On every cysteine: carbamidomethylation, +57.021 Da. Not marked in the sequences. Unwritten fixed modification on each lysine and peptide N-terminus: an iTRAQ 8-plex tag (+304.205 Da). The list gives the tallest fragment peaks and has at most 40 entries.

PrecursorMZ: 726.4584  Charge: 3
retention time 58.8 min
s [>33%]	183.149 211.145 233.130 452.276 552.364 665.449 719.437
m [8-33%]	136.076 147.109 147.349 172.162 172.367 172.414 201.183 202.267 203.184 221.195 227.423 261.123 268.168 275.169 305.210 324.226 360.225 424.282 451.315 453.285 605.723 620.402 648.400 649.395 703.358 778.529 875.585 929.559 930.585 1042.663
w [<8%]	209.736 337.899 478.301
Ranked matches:
* FPVAPLIPYPLITK (0.99)
PTMs: only the fixed ones
Molecular formula: C94[13C]14H173N21[15N]2O23
Calculated mass: 2176.3485 Da
Backbone bonds with an ion: 9 of 13
From protein: RRM domain-containing protein (A0A8C2R220)
Location: 248-261
Species: Capra hircus
Neutral mass: 2176.353 Da
Order taken from the database: P2-V3, P5-I7, P8-Y9
Peak identities:
mz,ion
452.276,b1
719.437,b4
211.145,PL internal
183.149,PL-CO internal
665.449,y3
233.130,PY-CO internal
552.364,y2
648.400,b3
451.315,y1
875.585,y5
261.123,PY internal
778.529,y4
1042.663,b7
305.210,intact tag
424.282,a1
136.076,Y immonium
324.226,y3-H2O²⁺
620.402,a3
478.301,PVAPL internal

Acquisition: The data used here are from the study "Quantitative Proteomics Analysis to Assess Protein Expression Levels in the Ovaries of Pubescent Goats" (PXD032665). The sample originates from Capra hircus. The sample: strain: Anhui white goat; material: ovary; itraq mix: prepubertal and pubertal ovaries. Digestion: trypsin. The data come from Q Exactive HF.